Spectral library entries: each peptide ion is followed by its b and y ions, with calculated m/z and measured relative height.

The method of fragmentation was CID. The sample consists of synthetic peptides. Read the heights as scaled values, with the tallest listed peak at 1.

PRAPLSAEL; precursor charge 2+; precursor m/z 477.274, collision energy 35
(411.727;1.00) "b8²⁺"
(693.404;0.25) "b7"
(822.447;0.19) "b8"
(535.335;0.12) "b5"
(622.367;0.09) "b6"
(347.206;0.08) "b7²⁺"
(254.161;0.04) "b2"
(261.145;0.04) "y2"
(419.214;0.03) "y4"
(325.198;0.03) "b3"
(700.388;0.03) "y7"
(332.182;0.02) "y3"
(629.350;0.02) "y6"
(311.687;0.01) "b6²⁺"
(268.171;0.01) "b5²⁺"
(422.251;0.01) "b4"
(532.298;0.01) "y5"
(856.489;0.01) "y8"
(428.748;0.01) "y8²⁺"
(132.102;0.01) "y1"

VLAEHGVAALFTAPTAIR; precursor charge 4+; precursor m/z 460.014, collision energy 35
(530.811;1.00) "y10²⁺"
(605.335;0.96) "b12²⁺"
(557.341;0.96) "y5"
(481.277;0.72) "b10²⁺"
(213.160;0.64) "b2"
(279.174;0.32) "y5²⁺"
(554.811;0.31) "b11²⁺"
(389.216;0.26) "b8²⁺"
(424.735;0.25) "b9²⁺"
(542.298;0.23) "y16³⁺"
(314.692;0.20) "y6²⁺"
(353.698;0.16) "b7²⁺"
(175.119;0.14) "y1"
(413.239;0.13) "b4"
(706.388;0.11) "b7"
(359.240;0.10) "y3"
(848.462;0.09) "b9"
(566.330;0.07) "y11²⁺"
(628.378;0.06) "y6"
(288.203;0.05) "y2"
(961.547;0.05) "b10"
(777.425;0.04) "b8"
(284.197;0.04) "b3"
(579.993;0.04) "y17³⁺"
(644.375;0.04) "y13²⁺"
(607.320;0.04) "b6"
(518.619;0.03) "y15³⁺"
(615.864;0.03) "y12²⁺"
(475.605;0.03) "y14³⁺"
(304.164;0.03) "b6²⁺"
(460.288;0.02) "y4"
(365.216;0.02) "y7²⁺"
(729.425;0.01) "y7"
(775.422;0.01) "b16²⁺"
(1108.615;0.01) "b11"
(180.124;0.01) "y3²⁺"
(689.380;0.01) "b14²⁺"
(739.904;0.01) "b15²⁺"

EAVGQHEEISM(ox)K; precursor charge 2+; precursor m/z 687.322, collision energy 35
(537.748;1.00) "y9²⁺"
(587.282;0.90) "y10²⁺"
(889.408;0.86) "y7"
(993.464;0.69) "b9"
(1074.488;0.58) "y9"
(622.294;0.55) "b6"
(622.801;0.55) "y11²⁺"
(623.307;0.54) "y5"
(381.180;0.48) "y3"
(752.349;0.37) "y6"
(880.380;0.36) "b8"
(494.264;0.34) "y4"
(751.337;0.21) "b7"
(1227.531;0.17) "b11"
(445.208;0.17) "y7²⁺"
(1080.496;0.13) "b10"
(1017.467;0.12) "y8"
(614.269;0.10) "b11²⁺"
(294.148;0.09) "y2"
(485.235;0.08) "b5"
(1173.557;0.05) "y10"
(357.177;0.04) "b4"
(509.237;0.04) "y8²⁺"
(300.155;0.04) "b3"
(201.087;0.04) "b2"
(497.235;0.03) "b9²⁺"
(1244.594;0.01) "y11"
(376.172;0.01) "b7²⁺"
(376.678;0.01) "y6²⁺"